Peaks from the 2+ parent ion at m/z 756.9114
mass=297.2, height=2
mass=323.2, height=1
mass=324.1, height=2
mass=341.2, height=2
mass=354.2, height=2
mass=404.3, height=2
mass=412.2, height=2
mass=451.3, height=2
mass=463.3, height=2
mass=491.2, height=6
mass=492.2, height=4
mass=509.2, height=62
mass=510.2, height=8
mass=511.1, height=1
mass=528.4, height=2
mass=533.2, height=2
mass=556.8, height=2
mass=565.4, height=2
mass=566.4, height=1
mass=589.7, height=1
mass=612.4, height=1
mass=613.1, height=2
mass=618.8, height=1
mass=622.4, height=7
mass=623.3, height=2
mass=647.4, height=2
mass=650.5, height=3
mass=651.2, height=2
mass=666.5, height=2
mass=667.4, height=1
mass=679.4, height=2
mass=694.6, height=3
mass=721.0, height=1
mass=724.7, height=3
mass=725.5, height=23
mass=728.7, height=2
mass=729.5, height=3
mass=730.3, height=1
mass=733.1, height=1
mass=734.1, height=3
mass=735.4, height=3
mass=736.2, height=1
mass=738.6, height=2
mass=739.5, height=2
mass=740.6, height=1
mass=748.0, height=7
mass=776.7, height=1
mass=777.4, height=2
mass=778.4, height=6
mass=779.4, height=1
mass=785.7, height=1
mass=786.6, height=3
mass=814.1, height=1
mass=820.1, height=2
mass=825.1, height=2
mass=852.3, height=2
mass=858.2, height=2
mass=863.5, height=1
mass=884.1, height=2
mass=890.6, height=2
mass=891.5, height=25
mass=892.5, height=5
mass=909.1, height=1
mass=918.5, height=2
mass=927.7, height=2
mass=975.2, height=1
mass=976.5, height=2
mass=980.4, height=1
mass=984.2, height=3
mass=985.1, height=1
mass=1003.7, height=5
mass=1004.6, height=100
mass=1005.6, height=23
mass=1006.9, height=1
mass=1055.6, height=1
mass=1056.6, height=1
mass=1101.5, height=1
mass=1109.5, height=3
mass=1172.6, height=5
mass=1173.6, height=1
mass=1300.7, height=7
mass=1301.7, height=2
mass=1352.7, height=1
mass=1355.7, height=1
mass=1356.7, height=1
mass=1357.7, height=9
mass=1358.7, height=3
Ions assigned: y3-NH3 = 324.1, y3 = 341.2, b1 = 404.3, y5 = 509.2, y5 isotope = 510.2, b2 = 533.2, y6 = 622.4, y6 isotope = 623.3, b3 = 647.4, y7 = 735.4, y7 isotope = 736.2, precursor-H2O^2+ = 748.0, b4 = 778.4, b4 isotope = 779.4, b5 = 891.5, b5 isotope = 892.5, a6 = 976.5, b6 = 1004.6, b6 isotope = 1005.6, y10 = 1109.5, b8 = 1172.6, b8 isotope = 1173.6, b9 = 1300.7, b9 isotope = 1301.7, b10 = 1357.7, b10 isotope = 1358.7
Likeliest peptide: [TMTpro]-VENMIIPAQGH, 99%
Mods: a TMTpro tag on the N-terminus
Formula: C60[13C]7H110N16[15N]2O19S
Mass error: -0.6 ppm
Matched intensity: 68%
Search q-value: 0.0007
Source protein: Protein ERGIC-53 (LMAN1, P49257)
Protein positions: 233-243
Precursor neutral mass: 1511.808 Da
Order taken from the database: P7-A8

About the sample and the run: organism=Homo sapiens. The study tested whether extending the post-mortem interval from 12 to 18 hours changes transcript and protein abundance in human donor retinas. Paired eyes from 7 donors were used: the right eye retina was preserved at 12 hours and the left eye at 18 hours. Proteins were measured by TMTpro 16-plex quantitative proteomics, with all samples in one multiplex split into high-pH fractions. The sample: material: retina (macular punch inferior to fovea); mixed in multiplex: post-mortem interval 12 h and 18 h, 7 donors; fraction: high pH fraction 23% acetonitrile. The digesting enzyme was trypsin. Measured on Orbitrap Eclipse (CID). Fragment masses are of low resolution, good to about 0.5 m/z.